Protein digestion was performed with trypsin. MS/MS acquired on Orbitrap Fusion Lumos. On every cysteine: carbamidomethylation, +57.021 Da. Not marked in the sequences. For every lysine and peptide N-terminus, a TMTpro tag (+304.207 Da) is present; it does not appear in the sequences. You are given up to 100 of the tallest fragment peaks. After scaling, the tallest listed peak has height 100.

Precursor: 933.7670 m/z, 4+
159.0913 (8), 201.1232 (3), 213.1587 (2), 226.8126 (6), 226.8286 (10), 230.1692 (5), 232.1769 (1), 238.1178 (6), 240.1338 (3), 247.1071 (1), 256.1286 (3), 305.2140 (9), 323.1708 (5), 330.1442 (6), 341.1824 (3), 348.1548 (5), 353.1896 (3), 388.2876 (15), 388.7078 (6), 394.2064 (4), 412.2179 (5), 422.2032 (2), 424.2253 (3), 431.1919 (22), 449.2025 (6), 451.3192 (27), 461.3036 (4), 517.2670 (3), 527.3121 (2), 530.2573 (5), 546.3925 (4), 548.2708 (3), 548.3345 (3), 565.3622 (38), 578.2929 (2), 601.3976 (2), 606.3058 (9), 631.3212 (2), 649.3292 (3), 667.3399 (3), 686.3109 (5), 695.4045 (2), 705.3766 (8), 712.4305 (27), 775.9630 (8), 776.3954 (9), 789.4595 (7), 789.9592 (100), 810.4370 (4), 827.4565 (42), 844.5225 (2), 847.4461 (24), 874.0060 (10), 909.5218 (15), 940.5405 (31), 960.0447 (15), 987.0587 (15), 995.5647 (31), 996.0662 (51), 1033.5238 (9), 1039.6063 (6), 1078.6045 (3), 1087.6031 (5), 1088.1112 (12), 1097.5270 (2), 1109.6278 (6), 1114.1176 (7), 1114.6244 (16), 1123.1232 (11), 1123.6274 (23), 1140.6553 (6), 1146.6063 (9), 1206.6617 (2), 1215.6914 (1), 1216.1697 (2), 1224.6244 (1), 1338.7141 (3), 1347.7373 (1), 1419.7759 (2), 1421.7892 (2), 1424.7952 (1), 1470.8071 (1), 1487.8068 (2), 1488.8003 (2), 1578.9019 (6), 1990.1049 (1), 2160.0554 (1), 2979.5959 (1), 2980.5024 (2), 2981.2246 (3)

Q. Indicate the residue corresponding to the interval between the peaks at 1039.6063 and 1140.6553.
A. For a gap of 101.0490, the match is threonine (T), with residue mass 101.0477.

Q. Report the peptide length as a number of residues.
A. Length: 27 residues.

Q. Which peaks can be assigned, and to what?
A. 159.0913 = W immonium; 201.1232 = internal TV; 213.1587 = internal VI; 238.1178 = internal APS-H2O; 240.1338 = internal PAA; 256.1286 = internal APS; 305.2140 = intact tag; 330.1442 = internal PSY-H2O; 341.1824 = internal PAAT; 348.1548 = internal PSY; 412.2179 = internal PAATA; 449.2025 = internal PSYT; 451.3192 = y1; 546.3925 = internal LK; 548.2708 = internal PSYTV; 548.3345 = y2-NH3; 565.3622 = y2; 601.3976 = internal KPA; 606.3058 = b3; 695.4045 = y3-NH3; 705.3766 = b4; 712.4305 = y3; 789.9592 = b9^2; 810.4370 = y4-NH3; 827.4565 = y4; 847.4461 = b6; 874.0060 = b11^2; 909.5218 = b12^2; 940.5405 = y5; 960.0447 = b13^2; 987.0587 = b14-NH3^2; 995.5647 = b14^2; 996.0662 = b14^2 13C; 1033.5238 = b7; 1039.6063 = y6; 1078.6045 = b16-H2O^2; 1087.6031 = b16^2; 1114.1176 = b17-H2O^2; 1114.6244 = b17-H2O^2 13C; 1123.1232 = b17^2; 1123.6274 = y7-NH3; 1140.6553 = y7; 1146.6063 = b8; 1206.6617 = b19-NH3^2; 1338.7141 = b21-NH3^2; 1487.8068 = y10; 1488.8003 = y10 13C; 1578.9019 = b9; 1990.1049 = b14

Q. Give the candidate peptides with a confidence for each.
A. GEDVAAWLKPAATAPSAPSYTVIDFNK (0.99)

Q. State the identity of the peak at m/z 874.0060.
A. The identity of the m/z 874.0060 peak is b11^2: the first 11 residues (GEDVAAWLKPA), charge 2+.

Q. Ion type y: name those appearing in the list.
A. y1, y2, y3, y4, y5, y6, y7 and y10.